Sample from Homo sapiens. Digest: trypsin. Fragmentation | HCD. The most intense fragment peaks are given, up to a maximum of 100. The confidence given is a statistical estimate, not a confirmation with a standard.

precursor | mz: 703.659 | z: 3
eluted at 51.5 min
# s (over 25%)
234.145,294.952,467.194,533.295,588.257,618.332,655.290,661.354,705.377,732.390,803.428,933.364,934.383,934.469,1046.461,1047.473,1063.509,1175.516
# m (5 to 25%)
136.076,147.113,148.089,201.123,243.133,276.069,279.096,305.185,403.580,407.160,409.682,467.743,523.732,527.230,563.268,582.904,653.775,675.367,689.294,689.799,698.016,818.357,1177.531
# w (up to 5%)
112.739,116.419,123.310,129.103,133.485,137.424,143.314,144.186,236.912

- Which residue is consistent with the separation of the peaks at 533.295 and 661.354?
  A gap of 128.059 fits glutamine (Q), residue mass 128.059.

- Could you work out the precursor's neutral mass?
  Multiplying (m/z − 1.00728) by 3 gives a neutral mass of 2107.955 Da.

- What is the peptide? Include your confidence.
  HELM[Oxidation]QYDLEMAAQDLASK
ID confidence: secure, 99%

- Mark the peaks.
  [(732.390, "y7"), (803.428, "y8"), (1175.516, "b9"), (588.257, "b9^2"), (661.354, "y6"), (933.364, "b7"), (934.469, "y9"), (1063.509, "y10"), (533.295, "y5"), (655.290, "b5"), (1047.473, "b8 M+1"), (234.145, "y2"), (467.194, "b7^2"), (1046.461, "b8"), (305.185, "y3"), (136.076, "imm(Y)"), (527.230, "b4"), (689.799, "b11^2 M+1"), (689.294, "b11^2"), (147.113, "y1"), (467.743, "y9^2"), (653.775, "b10^2"), (243.133, "internal-EL"), (409.682, "b6^2"), (818.357, "b6"), (523.732, "b8^2"), (279.096, "internal-YD"), (407.160, "internal-QYD"), (201.123, "y4-17^2"), (129.103, "y1-18")]

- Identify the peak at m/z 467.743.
  For m/z 467.743, the assignment is y9^2: the last 9 residues (MAAQDLASK), charge 2+.

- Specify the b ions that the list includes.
  b4, b5, b6, b7, b8, b9, b10 and b11.

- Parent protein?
  Sorting nexin-4 (SNX4, O95219), residues 321 to 338.

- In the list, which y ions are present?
  y1, y2, y3, y5, y6, y7, y8, y9 and y10.